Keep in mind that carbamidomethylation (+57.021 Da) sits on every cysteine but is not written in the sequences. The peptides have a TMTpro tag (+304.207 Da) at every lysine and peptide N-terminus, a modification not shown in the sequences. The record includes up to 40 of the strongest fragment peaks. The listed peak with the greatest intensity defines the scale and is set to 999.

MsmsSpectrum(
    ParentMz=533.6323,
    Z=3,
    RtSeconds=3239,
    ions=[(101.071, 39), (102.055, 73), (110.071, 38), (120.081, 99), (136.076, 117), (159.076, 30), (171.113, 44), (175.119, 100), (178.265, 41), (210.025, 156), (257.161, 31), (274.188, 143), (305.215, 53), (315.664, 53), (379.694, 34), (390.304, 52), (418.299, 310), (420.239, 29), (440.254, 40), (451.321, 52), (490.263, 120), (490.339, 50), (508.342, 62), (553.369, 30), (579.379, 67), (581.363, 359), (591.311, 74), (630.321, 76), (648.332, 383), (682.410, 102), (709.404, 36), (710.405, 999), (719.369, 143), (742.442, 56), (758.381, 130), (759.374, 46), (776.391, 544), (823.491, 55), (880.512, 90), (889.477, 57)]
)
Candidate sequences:
1. LYEIGAGTSEVR (highly likely)
Modifications: only the fixed ones
Chemical formula: C64[13C]7H116N16[15N]2O23
Calculated mass: 1597.8636 Da
Error: +7.1 ppm
Share of listed intensity explained: 84%
Bond coverage: 10 of 11
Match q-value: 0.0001
Taxon: Mus musculus
Measured neutral mass: 1597.875 Da
Order taken from the database: S9-E10
Peak assignments: 710.405 is b3 | 776.391 is y8 | 648.332 is y6 | 581.363 is b2 | 418.299 is b1 | 274.188 is y2 | 719.369 is y7 | 758.381 is y8-H2O | 490.263 is y4 | 136.076 is immonium Y | 682.410 is a3 | 175.119 is y1 | 880.512 is b5 | 630.321 is y6-H2O | 591.311 is y5 | 102.055 is immonium E | 889.477 is y9 | 823.491 is b4 | 315.664 is y6-H2O^2 | 305.215 is intact tag | 390.304 is a1 | 171.113 is IG internal | 379.694 is y8-H2O^2 | 257.161 is y2-NH3 | 159.076 is GT internal | 553.369 is a2

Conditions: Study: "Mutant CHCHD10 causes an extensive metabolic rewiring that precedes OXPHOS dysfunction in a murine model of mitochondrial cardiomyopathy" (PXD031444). Organism: Mus musculus. Protein digestion was performed with trypsin. Instrument used: Orbitrap Fusion Lumos. Fragmentation used: HCD.